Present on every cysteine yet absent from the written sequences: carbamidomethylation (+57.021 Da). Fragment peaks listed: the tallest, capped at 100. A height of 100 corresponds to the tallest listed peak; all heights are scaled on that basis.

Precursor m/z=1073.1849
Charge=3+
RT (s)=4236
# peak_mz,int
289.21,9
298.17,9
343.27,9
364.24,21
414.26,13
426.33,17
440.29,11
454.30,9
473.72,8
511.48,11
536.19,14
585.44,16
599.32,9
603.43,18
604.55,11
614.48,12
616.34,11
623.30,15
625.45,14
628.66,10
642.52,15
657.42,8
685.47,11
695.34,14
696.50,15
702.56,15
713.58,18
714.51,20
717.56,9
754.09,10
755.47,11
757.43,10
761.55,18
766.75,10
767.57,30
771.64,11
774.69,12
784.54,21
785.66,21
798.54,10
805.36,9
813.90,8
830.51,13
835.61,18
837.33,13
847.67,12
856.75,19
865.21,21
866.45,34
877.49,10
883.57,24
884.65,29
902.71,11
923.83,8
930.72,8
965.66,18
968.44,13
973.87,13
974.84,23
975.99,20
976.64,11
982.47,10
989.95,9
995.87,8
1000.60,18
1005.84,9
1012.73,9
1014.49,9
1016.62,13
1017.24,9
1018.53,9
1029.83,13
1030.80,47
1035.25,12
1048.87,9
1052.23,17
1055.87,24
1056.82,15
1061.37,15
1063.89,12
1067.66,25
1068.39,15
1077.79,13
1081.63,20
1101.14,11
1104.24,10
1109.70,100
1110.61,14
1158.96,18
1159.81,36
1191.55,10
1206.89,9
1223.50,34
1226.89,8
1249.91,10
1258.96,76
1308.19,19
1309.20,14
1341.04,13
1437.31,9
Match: VASSEEVAQVGTISAN(deam)GDKEIGEM(ox)IAHAMQK (favoured, 75%)
Measured neutral mass: 3216.533 Da
Identified fragments:
1109.70 → y21^2+
1258.96 → y24^2+
1030.80 → y19^2+
1223.50 → y23^2+
1308.19 → y25^2+
1000.60 → b10
973.87 → y18^2+
837.33 → y15^2+
614.48 → y5
685.47 → y6
798.54 → y7
1437.31 → y27^2+
473.72 → y8^2+
930.72 → y17^2+

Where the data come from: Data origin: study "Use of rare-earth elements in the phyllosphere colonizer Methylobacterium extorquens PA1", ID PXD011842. Sample from Methylorubrum extorquens PA1. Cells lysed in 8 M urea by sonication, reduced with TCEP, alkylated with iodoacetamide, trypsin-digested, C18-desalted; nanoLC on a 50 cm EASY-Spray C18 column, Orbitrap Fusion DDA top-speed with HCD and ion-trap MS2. Experimental condition: strain: PA1; material: bacterial cells. Proteins were digested with trypsin. The measurements used Orbitrap Fusion as the mass spectrometer and HCD for fragmentation. Low-resolution MS/MS; allow 0.5 m/z on fragment masses.